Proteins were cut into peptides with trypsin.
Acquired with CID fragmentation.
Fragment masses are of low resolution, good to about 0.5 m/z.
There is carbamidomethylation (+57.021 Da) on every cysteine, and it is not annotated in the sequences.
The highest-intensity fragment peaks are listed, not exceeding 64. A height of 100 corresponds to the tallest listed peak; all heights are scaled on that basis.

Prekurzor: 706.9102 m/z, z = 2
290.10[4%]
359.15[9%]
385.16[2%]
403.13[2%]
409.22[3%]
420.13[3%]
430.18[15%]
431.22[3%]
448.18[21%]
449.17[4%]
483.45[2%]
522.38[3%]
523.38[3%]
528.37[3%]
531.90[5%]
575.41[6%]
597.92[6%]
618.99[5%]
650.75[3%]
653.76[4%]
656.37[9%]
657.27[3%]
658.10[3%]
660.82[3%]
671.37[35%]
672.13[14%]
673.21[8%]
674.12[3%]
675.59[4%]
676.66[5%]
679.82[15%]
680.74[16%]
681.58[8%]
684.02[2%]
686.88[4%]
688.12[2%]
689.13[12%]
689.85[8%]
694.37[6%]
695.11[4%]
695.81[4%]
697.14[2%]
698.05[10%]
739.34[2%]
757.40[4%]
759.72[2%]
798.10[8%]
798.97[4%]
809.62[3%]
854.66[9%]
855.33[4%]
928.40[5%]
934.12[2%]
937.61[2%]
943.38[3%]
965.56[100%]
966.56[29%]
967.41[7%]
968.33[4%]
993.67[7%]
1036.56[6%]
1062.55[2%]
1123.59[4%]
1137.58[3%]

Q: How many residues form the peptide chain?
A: A total of 14 residues.

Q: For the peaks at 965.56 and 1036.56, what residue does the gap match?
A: The gap amounts to 71.00; the matching residue is alanine (A) at residue mass 71.04.

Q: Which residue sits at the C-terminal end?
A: K = lysine.

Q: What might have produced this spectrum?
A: {"AFASAPVIPIAVEK": "high, 99%"}

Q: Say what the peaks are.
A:
965.56	y9
671.37	y13++
966.56	y9 M+1
448.18	b5
430.18	b5-H2O
698.05	precursor-H2O++
359.15	b4-H2O
656.37	y6
1036.56	y10
757.40	b8
449.17	b5 M+1
1123.59	y11
290.10	b3
420.13	a5
1137.58	b12
657.27	y6 M+1
431.22	b5-H2O M+1
739.34	b8-H2O
385.16	y7++

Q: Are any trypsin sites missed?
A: No.

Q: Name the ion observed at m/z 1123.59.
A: The ion y11 gives the peak at m/z 1123.59; it corresponds to the last 11 residues (SAPVIPIAVEK), charge 1+.

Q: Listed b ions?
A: b3, b5, b8 and b12.